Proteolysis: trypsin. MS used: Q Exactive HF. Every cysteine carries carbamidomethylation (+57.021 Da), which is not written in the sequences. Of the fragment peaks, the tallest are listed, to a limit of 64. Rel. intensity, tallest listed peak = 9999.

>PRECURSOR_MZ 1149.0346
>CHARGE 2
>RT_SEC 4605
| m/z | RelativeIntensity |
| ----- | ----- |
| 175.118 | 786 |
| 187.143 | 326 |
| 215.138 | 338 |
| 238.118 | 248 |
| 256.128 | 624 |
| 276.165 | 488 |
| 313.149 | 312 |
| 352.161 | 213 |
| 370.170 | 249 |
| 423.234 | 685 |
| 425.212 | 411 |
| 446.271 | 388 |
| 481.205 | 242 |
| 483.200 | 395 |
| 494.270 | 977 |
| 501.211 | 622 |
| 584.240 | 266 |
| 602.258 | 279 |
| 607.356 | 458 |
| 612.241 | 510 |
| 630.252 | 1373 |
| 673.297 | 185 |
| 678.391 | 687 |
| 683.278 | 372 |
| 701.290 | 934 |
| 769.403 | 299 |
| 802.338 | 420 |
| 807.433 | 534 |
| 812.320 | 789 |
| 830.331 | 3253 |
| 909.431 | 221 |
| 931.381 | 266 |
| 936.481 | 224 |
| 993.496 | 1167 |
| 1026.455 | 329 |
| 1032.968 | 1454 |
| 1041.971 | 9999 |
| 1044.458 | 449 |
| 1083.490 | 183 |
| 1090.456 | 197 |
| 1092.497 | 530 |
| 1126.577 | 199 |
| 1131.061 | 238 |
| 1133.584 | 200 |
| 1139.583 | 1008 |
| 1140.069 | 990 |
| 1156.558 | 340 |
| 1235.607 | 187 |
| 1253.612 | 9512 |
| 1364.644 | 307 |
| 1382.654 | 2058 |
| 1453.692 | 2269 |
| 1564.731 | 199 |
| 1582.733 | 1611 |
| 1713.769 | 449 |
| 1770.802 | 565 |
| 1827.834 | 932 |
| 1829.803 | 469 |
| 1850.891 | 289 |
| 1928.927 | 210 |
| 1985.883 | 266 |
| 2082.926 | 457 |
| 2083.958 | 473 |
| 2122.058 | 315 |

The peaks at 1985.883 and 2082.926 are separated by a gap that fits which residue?
Taking the difference yields 97.043, in agreement with proline (P), residue mass 97.053.

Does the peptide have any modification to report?
No modifications to list.

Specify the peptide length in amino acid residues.
Number of residues: 22.

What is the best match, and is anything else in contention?
#1 ITPGTGGMEAEPYGEEALAFTR, 0.90

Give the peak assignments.
ion	m/z
y20 2+	1041.971
y11	1253.612
y13	1453.692
y12	1382.654
y14	1582.733
y20-H2O 2+	1032.968
y9	993.496
y4	494.270
y1	175.118
y6	678.391
y3	423.234
internal-TPG	256.128
internal-PGTGGM	501.211
y16	1770.802
y7	807.433
y21 2+	1092.497
y2	276.165
y5	607.356
y20	2082.926
y15	1713.769
b11	1044.458
y10	1156.558
b2	215.138
b11-H2O	1026.455
a2	187.143
internal-PGTG	313.149
y12-H2O	1364.644
y19	1985.883
internal-PGTGG	370.170
internal-TPG-H2O	238.118
y8	936.481
y14-H2O	1564.731
y11-H2O	1235.607
y21-H2O 2+	1083.490

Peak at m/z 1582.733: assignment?
The signal at m/z 1582.733 is annotated y14: the last 14 residues (EAEPYGEEALAFTR), charge 1+.

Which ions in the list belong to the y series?
y1, y2, y3, y4, y5, y6, y7, y8, y9, y10, y11, y12, y13, y14, y15, y16, y19, y20 and y21.